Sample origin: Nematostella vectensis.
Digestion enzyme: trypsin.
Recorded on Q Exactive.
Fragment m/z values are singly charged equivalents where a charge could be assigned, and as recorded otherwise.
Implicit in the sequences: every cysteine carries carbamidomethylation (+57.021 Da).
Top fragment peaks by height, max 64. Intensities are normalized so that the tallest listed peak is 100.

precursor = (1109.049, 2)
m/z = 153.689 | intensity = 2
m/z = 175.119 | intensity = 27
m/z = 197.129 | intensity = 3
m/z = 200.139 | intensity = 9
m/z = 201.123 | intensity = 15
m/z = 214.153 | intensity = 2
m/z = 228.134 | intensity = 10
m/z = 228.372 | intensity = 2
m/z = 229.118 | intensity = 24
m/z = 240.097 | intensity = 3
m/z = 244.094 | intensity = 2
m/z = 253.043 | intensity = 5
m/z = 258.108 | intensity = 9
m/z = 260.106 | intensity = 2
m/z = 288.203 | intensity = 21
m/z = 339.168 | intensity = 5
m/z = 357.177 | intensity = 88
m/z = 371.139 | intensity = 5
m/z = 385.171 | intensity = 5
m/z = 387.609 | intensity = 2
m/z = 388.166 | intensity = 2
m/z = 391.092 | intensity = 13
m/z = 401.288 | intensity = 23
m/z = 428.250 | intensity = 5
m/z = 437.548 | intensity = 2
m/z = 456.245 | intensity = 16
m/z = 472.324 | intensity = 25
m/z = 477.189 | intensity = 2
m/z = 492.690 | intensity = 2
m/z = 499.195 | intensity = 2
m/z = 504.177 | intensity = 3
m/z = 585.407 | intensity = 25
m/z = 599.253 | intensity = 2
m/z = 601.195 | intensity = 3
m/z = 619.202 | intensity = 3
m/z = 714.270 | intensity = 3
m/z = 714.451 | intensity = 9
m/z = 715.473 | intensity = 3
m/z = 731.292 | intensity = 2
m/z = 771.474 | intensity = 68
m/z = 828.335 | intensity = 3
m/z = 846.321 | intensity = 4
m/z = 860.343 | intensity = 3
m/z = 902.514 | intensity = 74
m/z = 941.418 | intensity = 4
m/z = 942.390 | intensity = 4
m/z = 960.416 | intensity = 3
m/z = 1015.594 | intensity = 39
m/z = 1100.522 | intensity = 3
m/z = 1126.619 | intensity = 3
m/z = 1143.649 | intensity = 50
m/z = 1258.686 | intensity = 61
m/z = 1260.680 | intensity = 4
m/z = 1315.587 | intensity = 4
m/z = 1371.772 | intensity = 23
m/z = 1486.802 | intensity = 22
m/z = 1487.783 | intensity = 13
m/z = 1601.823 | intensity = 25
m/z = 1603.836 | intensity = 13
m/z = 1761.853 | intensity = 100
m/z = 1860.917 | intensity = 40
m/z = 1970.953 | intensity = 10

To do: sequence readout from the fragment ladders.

Since the precursor at m/z 1109.049 has charge 2+, its neutral mass is 2216.083 Da.

y series, read from the C-terminus, beginning at water plus a proton (19.018):
y1 175.119: +156.101 = R
y2 288.203: +113.084 = L/I
y3 401.288: +113.085 = L/I
y4 472.324: +71.036 = A
y5 585.407: +113.083 = L/I
y6 714.451: +129.044 = E
y7 771.474: +57.023 = G
y8 902.514: +131.040 = M
y9 1015.594: +113.080 = L/I
y10 1143.649: +128.055 = Q
y11 1258.686: +115.037 = D
y12 1371.772: +113.086 = L/I
y13 1486.802: +115.030 = D
y14 1601.823: +115.021 = D
y15 1761.853: +160.030 = C(+57.02)
y16 1860.917: +99.064 = V
Final y -> MH+: 356.17 = residues not identified by this step

From the N-terminus, the b series, with one proton (1.007) as its origin:
b2 229.118: +228.111 = tentatively D + L/I, or E + V, or M + P, order unknown
b3 357.177: +128.059 = Q
b4 456.245: +99.068 = V
b ion 846.321: +390.076 = residues not identified by this step
b ion 1315.587: +469.266 = residues not identified by this step

Partial sequence: [228.111]QVCDDLDQLMGELALLR. Mass does not tell L from I, so L stands for either.

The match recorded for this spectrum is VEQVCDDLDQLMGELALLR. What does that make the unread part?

228.111 = VE (calculated 228.111)
Whole peptide: calculated 2216.082 Da, measured 2216.083.

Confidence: high, 99%
Marked peaks: y15 1761.853, b3 357.177, y8 902.514, y7 771.474, y11 1258.686, y10 1143.649, y16 1860.917, y9 1015.594, y1 175.119, y14 1601.823, y5 585.407, y4 472.324, b2 229.118, y12 1371.772, y3 401.288, y13 1486.802, y2 288.203, b4 456.245, a2 201.123, internal-CDD 391.092, internal-QV 228.134, y17-18 1970.953, internal-QV-28 200.139, internal-EQ 258.108, y6 714.451, a4 428.250, b3-18 339.168, b7 846.321, b8-17 942.390, b11 1315.587, y10-17 1126.619, internal-EQ-18 240.097, b6-17 714.270, internal-CDDL 504.177, b5-17 599.253, internal-VC 260.106, internal-QVC 388.166, internal-DQ 244.094